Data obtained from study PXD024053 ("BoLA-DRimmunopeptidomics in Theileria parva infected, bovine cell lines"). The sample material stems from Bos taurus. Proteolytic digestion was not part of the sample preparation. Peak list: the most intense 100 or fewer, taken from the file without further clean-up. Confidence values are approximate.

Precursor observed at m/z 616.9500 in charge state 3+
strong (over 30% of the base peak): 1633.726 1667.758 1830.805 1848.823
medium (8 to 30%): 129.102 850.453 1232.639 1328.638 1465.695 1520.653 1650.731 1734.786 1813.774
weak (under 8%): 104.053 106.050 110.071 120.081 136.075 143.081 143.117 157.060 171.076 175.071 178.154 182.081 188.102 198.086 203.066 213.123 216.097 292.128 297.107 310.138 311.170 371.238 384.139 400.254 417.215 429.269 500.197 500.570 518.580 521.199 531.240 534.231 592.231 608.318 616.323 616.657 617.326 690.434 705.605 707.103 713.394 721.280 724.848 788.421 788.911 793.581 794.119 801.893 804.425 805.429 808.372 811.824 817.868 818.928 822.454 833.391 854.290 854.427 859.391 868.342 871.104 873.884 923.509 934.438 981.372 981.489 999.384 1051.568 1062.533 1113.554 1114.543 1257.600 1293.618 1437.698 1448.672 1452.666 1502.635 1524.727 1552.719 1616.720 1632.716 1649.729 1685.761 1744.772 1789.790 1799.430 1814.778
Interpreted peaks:
182.081	y1
297.107	y2
384.139	y3
521.199	y4
592.231	y5
721.280	y6
868.342	y7
999.384	y8
500.197	y8++
1520.653	y12
1633.726	y13
1734.786	y14
216.097	b2
713.394	b6
850.453	b7
981.489	b8
1257.600	b10
1328.638	b11
1465.695	b12
1552.719	b13
1667.758	b14
981.372	y8-H2O
1502.635	y12-H2O
1616.720	y13-NH3
808.372	y13-H2O++
859.391	y14-NH3++
198.086	b2-H2O
311.170	b3-H2O
417.215	b7-NH3++
1448.672	b12-NH3
1650.731	b14-NH3
188.102	a2
822.454	a7
1437.698	a12
1524.727	a13
1848.823	p
175.071	internal SD-CO
203.066	internal SD
104.053	immonium M
110.071	immonium H
120.081	immonium F
136.075	immonium Y
Assignment: NTLERVHMFEAHSDY (secure)
Modifications: none
Error: +1.1 ppm
Protein match: Coatomer subunit beta' (COPB2, P35605)
Protein's organism: Bos taurus